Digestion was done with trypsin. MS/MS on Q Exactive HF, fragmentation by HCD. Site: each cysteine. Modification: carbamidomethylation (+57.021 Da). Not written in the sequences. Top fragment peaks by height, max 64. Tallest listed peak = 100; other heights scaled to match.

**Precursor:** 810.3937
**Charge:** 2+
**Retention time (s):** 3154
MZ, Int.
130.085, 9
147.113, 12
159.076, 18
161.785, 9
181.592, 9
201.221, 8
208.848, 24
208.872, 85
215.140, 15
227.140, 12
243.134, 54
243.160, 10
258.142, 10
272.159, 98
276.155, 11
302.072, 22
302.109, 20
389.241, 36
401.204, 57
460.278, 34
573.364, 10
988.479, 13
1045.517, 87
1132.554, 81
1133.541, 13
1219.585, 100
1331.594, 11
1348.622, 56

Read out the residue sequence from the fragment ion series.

The uncharged mass of the precursor at m/z 810.3937 (2+) is 1618.773 Da.

y ions read from the C-terminal end; the starting point is water plus a proton (19.018):
y1 147.113: +128.095 = K
y2 276.155: +129.042 = E
y3 389.241: +113.086 = L/I
y4 460.278: +71.037 = A
y5 573.364: +113.086 = L/I
y? 988.479: +415.115 = a gap of unknown composition
y? 1045.517: +57.038 = G
y? 1132.554: +87.037 = S
y? 1219.585: +87.031 = S
y? 1348.622: +129.037 = E
Subtract the last y ion from the whole peptide (MH+): 271.16 = a gap of unknown composition

Reading from the N-terminal end, the b series starts at a proton (1.007):
b2 159.076: +158.069 = a gap that may be A + S, or G + T (this step gives no order)
b3 272.159: +113.083 = L/I
b4 401.204: +129.045 = E

Combined: {158.069}LESSG{415.115}LALEK. These steps give only the mass of each gap. L stands for leucine or isoleucine, which have the same mass.

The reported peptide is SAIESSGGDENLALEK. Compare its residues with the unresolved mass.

SA weighs 158.069, for the gap of 158.069.
GDEN weighs 415.134, for the gap of 415.115.
Its calculated mass is 1618.769 Da, and the precursor gives 1618.773.

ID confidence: 99%
Annotated peaks: y1-NH3 (130.085) | y1 (147.113) | b2 (159.076) | int(IE-CO) (215.140) | int(IE) (243.134) | y2-H2O (258.142) | b3 (272.159) | y2 (276.155) | y3 (389.241) | b4 (401.204) | y4 (460.278) | y5 (573.364) | y9 (988.479) | y10 (1045.517) | y11 (1132.554) | y12 (1219.585) | y13-NH3 (1331.594) | y13 (1348.622)